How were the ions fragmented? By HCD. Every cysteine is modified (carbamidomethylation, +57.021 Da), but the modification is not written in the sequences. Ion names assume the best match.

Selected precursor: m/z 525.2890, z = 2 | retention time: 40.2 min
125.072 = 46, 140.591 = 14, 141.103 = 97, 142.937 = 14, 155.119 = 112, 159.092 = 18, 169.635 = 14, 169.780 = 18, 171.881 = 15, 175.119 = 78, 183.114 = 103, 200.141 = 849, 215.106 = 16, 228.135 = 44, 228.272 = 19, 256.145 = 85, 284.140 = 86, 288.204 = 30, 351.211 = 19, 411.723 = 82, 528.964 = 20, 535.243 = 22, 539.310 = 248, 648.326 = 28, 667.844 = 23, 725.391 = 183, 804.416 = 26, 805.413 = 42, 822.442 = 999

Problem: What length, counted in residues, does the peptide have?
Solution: The peptide is 8 residues long.

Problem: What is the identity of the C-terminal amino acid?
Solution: Arginine, symbol R.

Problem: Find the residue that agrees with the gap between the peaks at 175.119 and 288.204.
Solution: Measured gap 113.085 versus residue mass 113.084: a match to leucine or isoleucine (L/I).

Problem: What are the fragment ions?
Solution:
Imm-W 159.092
y1 175.119
a2 200.141
b2 228.135
internal PW-CO 256.145
internal PW 284.140
y2 288.204
y6^2 411.723
internal PWNH 535.243
y4 539.310
internal PWNHI 648.326
y5 725.391
y6-NH3 805.413
y6 822.442

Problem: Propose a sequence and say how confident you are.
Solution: NIPWNHIR
Probability correct: 99%

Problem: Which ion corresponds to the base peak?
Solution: The peak at m/z 822.442 is assigned to y6, which represents the last 6 residues (PWNHIR), charge 1+.

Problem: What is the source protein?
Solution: L-aminoadipate-semialdehyde dehydrogenase-phosphopantetheinyl transferase (AASDHPPT, Q9NRN7), residues 76 to 83.

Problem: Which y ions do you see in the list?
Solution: y1, y2, y4, y5 and y6.